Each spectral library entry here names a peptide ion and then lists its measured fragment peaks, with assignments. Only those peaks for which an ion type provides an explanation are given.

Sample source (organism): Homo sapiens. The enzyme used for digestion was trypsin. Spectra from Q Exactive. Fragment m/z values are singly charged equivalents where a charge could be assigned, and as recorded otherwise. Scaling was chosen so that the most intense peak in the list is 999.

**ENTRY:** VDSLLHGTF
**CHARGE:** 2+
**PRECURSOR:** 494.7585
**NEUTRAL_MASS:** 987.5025
No. | Product m/z | Rel. Int. | annotation
----- | ----- | ----- | -----
1 | 110.071 | 999 | immonium H
2 | 120.081 | 481 | immonium F
3 | 159.076 | 62 | int(GT)
4 | 166.086 | 301 | y1
5 | 167.092 | 44 | int(HG-CO)
6 | 173.128 | 118 | int(SL-CO)
7 | 187.107 | 585 | a2
8 | 195.087 | 409 | int(HG)
9 | 201.123 | 94 | int(SL)
10 | 215.102 | 470 | b2
11 | 223.154 | 93 | int(LH-CO)
12 | 251.149 | 302 | int(LH)
13 | 278.125 | 44 | int(HGT-H2O)
14 | 284.122 | 72 | b3-H2O
15 | 296.134 | 169 | int(HGT)
16 | 298.139 | 111 | int(DSL-H2O)
17 | 302.134 | 110 | b3
18 | 306.143 | 41 | y3-H2O
19 | 308.170 | 80 | int(LHG)
20 | 316.149 | 139 | int(DSL)
21 | 364.233 | 45 | int(LLH)
22 | 409.218 | 48 | int(LHGT)
23 | 429.232 | 47 | int(DSLL)
24 | 443.202 | 375 | y4-H2O
25 | 451.264 | 206 | int(SLLH)
26 | 461.212 | 721 | y4
27 | 556.286 | 70 | y5-H2O
28 | 574.296 | 198 | y5
29 | 756.400 | 122 | y7-H2O
30 | 774.412 | 338 | y7
31 | 871.426 | 179 | y8-H2O
32 | 889.438 | 331 | y8
Match confidence: confident

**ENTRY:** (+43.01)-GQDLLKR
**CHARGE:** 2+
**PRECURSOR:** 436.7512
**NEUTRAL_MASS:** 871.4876
No. | Product m/z | Rel. Int. | annotation
----- | ----- | ----- | -----
1 | 101.035 | 130 | b1
2 | 101.071 | 157 | immonium Q
3 | 112.087 | 63 | immonium R-NH3
4 | 158.092 | 71 | y1-NH3
5 | 175.119 | 687 | y1
6 | 199.180 | 107 | int(LL-CO)
7 | 201.098 | 54 | a2
8 | 212.066 | 25 | b2-NH3
9 | 227.175 | 29 | int(LL)
10 | 229.093 | 62 | b2
11 | 242.186 | 24 | int(LK)
12 | 244.092 | 60 | int(QD)
13 | 286.187 | 59 | y2-NH3
14 | 303.213 | 299 | y2
15 | 322.708 | 71 | y5^2
16 | 327.092 | 110 | b3-NH3
17 | 344.119 | 205 | b3
18 | 377.731 | 77 | y6-H2O^2
19 | 386.736 | 26 | y6^2
20 | 399.272 | 54 | y3-NH3
21 | 416.298 | 601 | y3
22 | 529.382 | 584 | y4
23 | 626.401 | 28 | y5-H2O
24 | 627.386 | 57 | y5-NH3
25 | 644.408 | 999 | y5
26 | 755.440 | 387 | y6-NH3
Match confidence: probable

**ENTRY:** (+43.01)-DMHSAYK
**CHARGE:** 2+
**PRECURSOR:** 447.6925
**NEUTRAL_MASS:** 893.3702
No. | Product m/z | Rel. Int. | annotation
----- | ----- | ----- | -----
1 | 101.107 | 54 | immonium K
2 | 104.053 | 305 | immonium M
3 | 110.071 | 710 | immonium H
4 | 129.102 | 999 | y1-H2O
5 | 130.086 | 565 | y1-NH3
6 | 131.045 | 111 | a1
7 | 136.075 | 500 | immonium Y
8 | 147.112 | 636 | y1
9 | 159.040 | 87 | b1
10 | 225.098 | 123 | int(HS)
11 | 241.111 | 46 | int(MH-CO)
12 | 269.105 | 135 | int(MH)
13 | 296.133 | 70 | int(HSA)
14 | 310.175 | 158 | y2
15 | 356.138 | 42 | int(MHS)
16 | 381.212 | 59 | y3
17 | 399.143 | 42 | a3
18 | 459.197 | 108 | int(HSAY)
19 | 468.244 | 348 | y4
20 | 496.154 | 146 | b4-H2O
21 | 514.171 | 130 | b4
22 | 567.196 | 235 | b5-H2O
23 | 585.208 | 66 | b5
24 | 587.291 | 53 | y5-H2O
25 | 605.302 | 533 | y5
26 | 736.344 | 156 | y6
Match confidence: probable

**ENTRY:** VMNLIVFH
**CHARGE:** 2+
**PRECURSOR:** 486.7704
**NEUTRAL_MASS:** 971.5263
No. | Product m/z | Rel. Int. | annotation
----- | ----- | ----- | -----
1 | 104.053 | 209 | immonium M
2 | 110.071 | 273 | immonium H
3 | 120.080 | 116 | immonium F
4 | 156.076 | 999 | y1
5 | 185.164 | 17 | int(IV-CO)
6 | 199.180 | 37 | int(LI-CO)
7 | 200.138 | 183 | int(NL-CO)
8 | 203.120 | 949 | a2
9 | 213.158 | 62 | int(IV)
10 | 219.148 | 34 | int(VF-CO)
11 | 227.174 | 65 | int(LI)
12 | 228.133 | 252 | int(NL)
13 | 231.115 | 188 | b2
14 | 246.089 | 178 | int(MN)
15 | 247.141 | 13 | int(VF)
16 | 285.133 | 172 | y2-H2O
17 | 303.144 | 687 | y2
18 | 326.242 | 35 | int(LIV)
19 | 341.217 | 351 | int(NLI)
20 | 345.158 | 161 | b3
21 | 359.173 | 128 | int(MNL)
22 | 384.203 | 12 | y3-H2O
23 | 402.212 | 353 | y3
24 | 430.244 | 17 | a4
25 | 440.285 | 112 | int(NLIV)
26 | 458.238 | 33 | b4
27 | 472.258 | 33 | int(MNLI)
28 | 515.294 | 165 | y4
29 | 571.328 | 13 | b5
30 | 628.380 | 59 | y5
31 | 725.398 | 26 | y6-NH3
32 | 742.422 | 174 | y6
33 | 873.462 | 51 | y7
Match confidence: confident